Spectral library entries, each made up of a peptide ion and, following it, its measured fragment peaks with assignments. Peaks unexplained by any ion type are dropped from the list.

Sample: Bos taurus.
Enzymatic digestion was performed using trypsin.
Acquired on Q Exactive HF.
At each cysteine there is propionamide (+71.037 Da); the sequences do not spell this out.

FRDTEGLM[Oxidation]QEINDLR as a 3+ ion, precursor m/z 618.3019
175.118	85	y1
288.203	100	y2
343.162	18	internal IND
517.270	27	y4
630.357	41	y5
706.311	59	b6
759.397	53	y6
819.396	84	b7
870.430	27	y7-NH3
887.458	57	y7
Conf.: very strong

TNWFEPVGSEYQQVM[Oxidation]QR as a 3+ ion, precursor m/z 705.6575
159.091	65	imm. W
169.133	45	internal PV-CO
175.119	43	y1
188.104	11	a2
197.129	26	internal PV
199.072	14	b2-NH3
216.098	97	b2
254.150	16	internal PVG
256.093	16	internal GSE-H2O
274.103	12	internal GSE
277.117	11	internal FE
292.129	22	internal YQ
303.176	44	y2
306.160	23	internal WF-CO
334.153	20	internal WF
341.182	16	internal PVGS
385.149	14	b3-NH3
386.213	23	y3-CH4SO
402.176	64	b3
433.186	10	y3-NH3
450.212	97	y3
463.194	21	internal WFE
470.225	29	internal PVGSE
484.733	11	y7 2+
485.280	21	y4-CH4SO
549.286	82	y4
613.342	43	y5-CH4SO
633.283	12	internal PVGSEY
660.308	20	y5-NH3
677.339	100	y5
710.338	12	y12-H2O 2+
719.339	43	y12 2+
741.402	33	y6-CH4SO
788.366	23	y6-NH3
805.395	74	y6
874.399	12	b7
904.460	22	y7-CH4SO
968.462	42	y7
1097.502	11	y8
1147.509	11	b10
1177.552	28	y10-CH4SO
1241.564	35	y10
Conf.: very strong

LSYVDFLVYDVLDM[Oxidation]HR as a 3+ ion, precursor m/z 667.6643
173.128	44	a2
175.119	21	y1
201.123	39	b2
223.106	21	internal SY-CO
235.144	50	internal YV-CO
251.103	25	internal SY
263.102	40	internal DF
263.139	17	internal YV
312.178	23	y2
346.174	22	b3-H2O
362.172	33	internal VDF
376.186	57	internal DFL
378.168	24	internal YVD
475.251	32	internal VDFL
510.243	20	y4-CH4SO
574.237	36	y4
687.326	37	y5
786.392	28	y6
901.423	38	y7
1000.487	67	y8-CH4SO
1064.479	100	y8
1163.554	60	y9
Conf.: very strong

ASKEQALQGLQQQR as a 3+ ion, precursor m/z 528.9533
112.087	7	imm. R-NH3
143.118	12	internal GL-CO
171.113	11	internal GL
175.119	59	y1
242.149	11	internal LQ
286.150	17	y2-NH3
299.171	11	internal LQG
303.178	18	y2
431.236	27	y3
544.272	10	b5
559.292	70	y4
597.302	15	b6-H2O
615.314	39	b6
672.373	17	y5
728.392	14	b7
729.399	100	y6
840.438	23	y7-NH3
857.455	38	y7
Conf.: very strong

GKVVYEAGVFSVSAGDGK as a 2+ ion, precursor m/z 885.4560
129.102	91	y1-H2O
130.086	19	y1-NH3
136.075	34	imm. Y
147.113	26	y1
169.097	17	b2-NH3
186.124	95	b2
204.134	29	y2
267.181	57	b3-H2O
285.191	74	b3
356.267	29	a4
376.181	22	y4
384.258	65	b4
534.249	79	y6
547.324	25	b5
720.354	28	y8
747.400	23	b7
867.417	46	y9
1023.499	69	y11
1094.539	59	y12
1223.587	63	y13
1386.663	100	y14
1485.708	35	y15
Conf.: very strong